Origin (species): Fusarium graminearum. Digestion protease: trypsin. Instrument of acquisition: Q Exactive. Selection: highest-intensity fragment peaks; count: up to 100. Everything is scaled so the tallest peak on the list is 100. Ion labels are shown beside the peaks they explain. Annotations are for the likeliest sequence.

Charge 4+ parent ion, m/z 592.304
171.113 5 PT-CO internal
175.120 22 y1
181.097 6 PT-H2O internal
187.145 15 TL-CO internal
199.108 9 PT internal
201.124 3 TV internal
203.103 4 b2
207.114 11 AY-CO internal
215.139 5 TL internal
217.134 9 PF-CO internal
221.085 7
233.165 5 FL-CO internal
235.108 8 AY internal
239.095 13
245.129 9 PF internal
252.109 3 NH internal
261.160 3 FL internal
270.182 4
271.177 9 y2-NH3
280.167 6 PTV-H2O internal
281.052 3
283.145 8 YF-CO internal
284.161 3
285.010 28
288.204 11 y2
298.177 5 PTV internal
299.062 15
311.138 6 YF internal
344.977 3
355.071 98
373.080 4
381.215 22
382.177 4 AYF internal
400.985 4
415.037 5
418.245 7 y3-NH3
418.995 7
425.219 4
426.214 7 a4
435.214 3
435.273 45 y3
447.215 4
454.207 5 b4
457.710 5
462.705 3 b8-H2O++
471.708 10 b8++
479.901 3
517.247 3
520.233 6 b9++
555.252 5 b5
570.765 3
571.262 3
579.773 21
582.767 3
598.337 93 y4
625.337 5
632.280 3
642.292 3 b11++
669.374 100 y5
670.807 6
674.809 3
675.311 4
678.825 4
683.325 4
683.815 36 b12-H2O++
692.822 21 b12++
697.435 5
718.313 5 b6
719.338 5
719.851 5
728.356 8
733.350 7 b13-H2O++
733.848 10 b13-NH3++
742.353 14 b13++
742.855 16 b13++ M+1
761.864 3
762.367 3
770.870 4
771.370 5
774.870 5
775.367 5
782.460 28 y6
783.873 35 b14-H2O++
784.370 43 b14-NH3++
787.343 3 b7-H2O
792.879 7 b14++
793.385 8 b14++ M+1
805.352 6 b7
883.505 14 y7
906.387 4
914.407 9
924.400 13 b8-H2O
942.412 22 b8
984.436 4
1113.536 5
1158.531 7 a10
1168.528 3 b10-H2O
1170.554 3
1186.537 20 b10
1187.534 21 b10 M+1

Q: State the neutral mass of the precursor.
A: By the relation M = (m/z − 1.00728) × 4, M is 2365.187 Da.

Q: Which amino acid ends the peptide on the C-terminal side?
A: R, that is, arginine.

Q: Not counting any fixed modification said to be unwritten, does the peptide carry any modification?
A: None to report.

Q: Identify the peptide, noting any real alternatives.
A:
- TTNHTYSHPFPTVTLAYFLR, 99%

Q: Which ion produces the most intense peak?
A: What appears at m/z 669.374 is y5, namely the last 5 residues (AYFLR), charge 1+.